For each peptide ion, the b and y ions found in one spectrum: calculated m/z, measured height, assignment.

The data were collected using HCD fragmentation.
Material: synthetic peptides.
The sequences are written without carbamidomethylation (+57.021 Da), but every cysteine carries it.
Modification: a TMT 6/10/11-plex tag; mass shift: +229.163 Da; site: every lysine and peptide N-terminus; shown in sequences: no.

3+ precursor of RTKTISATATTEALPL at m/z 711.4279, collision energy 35
229.155 999 y(2)
342.239 20 y(3)
529.858 20 b(5)²⁺
573.374 10 b(6)²⁺
608.893 30 b(7)²⁺
659.416 70 b(8)²⁺
694.935 110 b(9)²⁺
745.459 140 b(10)²⁺
795.983 110 b(11)²⁺
860.504 480 b(12)²⁺
874.006 30 y(15)²⁺
896.022 260 b(13)²⁺
952.565 20 b(14)²⁺

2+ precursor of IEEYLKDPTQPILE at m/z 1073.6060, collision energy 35
148.060 10 y(1)
261.145 90 y(2)
343.254 100 b(1)
471.281 90 y(4)
472.297 110 b(2)
601.339 120 b(3)
675.389 999 b(7)²⁺
723.916 30 b(8)²⁺
764.403 90 b(4)
774.440 140 b(9)²⁺
797.440 10 y(7)
838.469 410 b(10)²⁺
877.487 60 b(5)
886.995 80 b(11)²⁺
943.537 100 b(12)²⁺
1000.079 30 b(13)²⁺
1234.745 30 b(6)
1349.772 90 b(7)

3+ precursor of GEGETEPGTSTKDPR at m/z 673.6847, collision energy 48
175.119 410 y(1)
272.172 999 y(2)
287.192 30 b(1)
416.234 40 b(2)
473.256 30 b(3)
602.298 60 b(4)
703.346 30 b(5)
832.389 30 b(6)

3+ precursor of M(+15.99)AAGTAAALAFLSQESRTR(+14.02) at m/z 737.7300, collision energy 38
189.135 649 y(1)
223.645 50 y(3)²⁺
267.161 390 y(4)²⁺
290.182 130 y(2)
331.683 40 y(5)²⁺
395.712 70 y(6)²⁺
439.228 140 y(7)²⁺
448.243 60 b(2)
495.770 120 y(8)²⁺
519.280 50 b(3)
533.315 130 y(4)
569.304 160 y(9)²⁺
576.301 50 b(4)
604.823 140 y(10)²⁺
661.365 110 y(11)²⁺
662.358 90 y(5)
677.349 100 b(5)
696.883 100 y(12)²⁺
732.402 200 y(13)²⁺
748.386 200 b(6)
767.920 480 y(14)²⁺
790.417 100 y(6)
818.444 100 y(15)²⁺
819.423 230 b(7)
846.955 360 y(16)²⁺
877.449 250 y(7)
882.474 430 y(17)²⁺
890.460 460 b(8)
917.992 999 y(18)²⁺
990.533 110 y(8)
1003.544 90 b(9)
1074.582 50 b(10)
1137.601 130 y(9)
1208.638 90 y(10)
1321.722 60 y(11)
1392.759 50 y(12)

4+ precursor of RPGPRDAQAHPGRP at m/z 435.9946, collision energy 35
116.071 30 y(1)
193.639 40 b(1)²⁺
213.627 200 y(4)²⁺
270.676 20 b(3)²⁺
272.172 20 y(2)
282.156 50 y(5)²⁺
303.514 140 b(6)³⁺
327.193 20 b(7)³⁺
329.193 240 y(3)
369.879 80 b(8)³⁺
386.271 50 b(1)
393.558 60 b(9)³⁺
397.253 20 b(5)²⁺
426.246 999 y(4)
439.244 80 b(10)³⁺
454.767 60 b(6)²⁺
490.285 90 b(7)²⁺
554.315 280 b(8)²⁺
563.305 50 y(5)
589.833 230 b(9)²⁺
629.824 20 y(12)²⁺
634.342 30 y(6)
658.363 70 b(10)²⁺
678.350 30 y(13)²⁺
833.438 30 y(8)

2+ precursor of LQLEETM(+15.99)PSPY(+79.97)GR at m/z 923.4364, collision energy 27
175.119 190 y(1)
232.140 80 y(2)
343.254 679 b(1)
471.313 480 b(2)
572.223 460 y(4)
584.397 310 b(3)
659.255 70 y(5)
713.440 400 b(4)
756.308 999 y(6)
903.343 160 y(7)
943.530 280 b(6)
1004.391 230 y(8)
1090.565 549 b(7)
1133.433 130 y(9)
1262.476 80 y(10)
1274.650 200 b(9)
1375.560 130 y(11)
1503.619 60 y(12)

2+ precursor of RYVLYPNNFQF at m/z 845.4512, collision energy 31
166.086 40 y(1)
294.145 90 y(2)
386.271 50 b(1)
441.213 30 y(3)
462.779 170 b(5)²⁺
511.305 90 b(6)²⁺
549.335 30 b(2)
555.256 10 y(4)
568.327 320 b(7)²⁺
625.348 999 b(8)²⁺
648.403 110 b(3)
698.882 539 b(9)²⁺
761.487 320 b(4)
762.912 619 b(10)²⁺
766.352 230 y(6)
924.550 789 b(5)
929.415 70 y(7)
1021.603 20 b(6)
1135.646 200 b(7)
1249.689 360 b(8)
1396.757 180 b(9)
1524.816 10 b(10)

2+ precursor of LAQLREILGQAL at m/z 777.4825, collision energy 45
132.102 290 y(1)
203.139 120 y(2)
343.254 669 b(1)
414.291 509 b(2)
470.793 270 b(6)²⁺
527.335 130 b(7)²⁺
542.350 999 b(3)
612.387 170 b(9)²⁺
655.434 420 b(4)
676.417 210 b(10)²⁺
899.531 80 y(8)
1053.662 90 b(7)
1166.746 100 b(8)
1211.711 270 y(11)
1223.767 120 b(9)

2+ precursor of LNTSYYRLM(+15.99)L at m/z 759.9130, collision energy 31
132.102 20 y(1)
279.137 170 y(2)
343.254 559 b(1)
392.221 70 y(3)
457.297 210 b(2)
548.323 20 y(4)
558.345 120 b(3)
564.306 490 b(7)²⁺
620.848 150 b(8)²⁺
645.377 999 b(4)
694.366 270 b(9)²⁺
711.386 40 y(5)
808.440 300 b(5)
874.449 20 y(6)
961.481 50 y(7)
971.504 80 b(6)
1176.572 130 y(9)

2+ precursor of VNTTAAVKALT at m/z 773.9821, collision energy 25
329.239 230 b(1)
443.282 70 b(2)
544.329 70 b(3)
622.392 240 b(8)²⁺
645.377 70 b(4)
657.911 330 b(9)²⁺
661.445 70 y(4)
714.453 999 b(10)²⁺
716.414 70 b(5)
760.513 40 y(5)
787.451 40 b(6)
831.550 80 y(6)
886.520 60 b(7)
902.587 70 y(7)
1003.635 40 y(8)
1104.683 30 y(9)
1218.725 160 y(10)

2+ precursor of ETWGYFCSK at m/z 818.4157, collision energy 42
359.213 999 b(1)
376.276 320 y(1)
460.260 609 b(2)
463.308 320 y(2)
623.338 290 y(3)
646.340 170 b(3)
703.361 460 b(4)
770.407 210 y(4)
866.425 210 b(5)
933.470 80 y(5)
990.492 170 y(6)
1013.493 60 b(6)
1176.571 40 y(7)
1277.619 40 y(8)

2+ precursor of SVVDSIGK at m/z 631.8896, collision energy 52
317.202 999 b(1)
376.276 120 y(1)
416.271 390 b(2)
433.297 260 y(2)
515.339 100 b(3)
546.381 50 y(3)
630.366 430 b(4)
633.413 80 y(4)
717.398 80 b(5)
748.440 20 y(5)

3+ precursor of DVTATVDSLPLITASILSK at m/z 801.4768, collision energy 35
345.197 74 b(1)
376.276 777 y(1)
444.266 74 b(2)
463.308 962 y(2)
545.313 74 b(3)
576.392 962 y(3)
616.350 222 b(4)
689.476 259 y(4)
692.952 962 y(11)²⁺
717.398 296 b(5)
736.469 222 y(12)²⁺
776.508 444 y(5)
816.466 185 b(6)
847.545 259 y(6)
931.493 296 b(7)
948.593 407 y(7)
1018.525 629 b(8)
1061.677 111 y(8)
1131.609 999 b(9)
1271.814 259 y(10)
1341.746 74 b(11)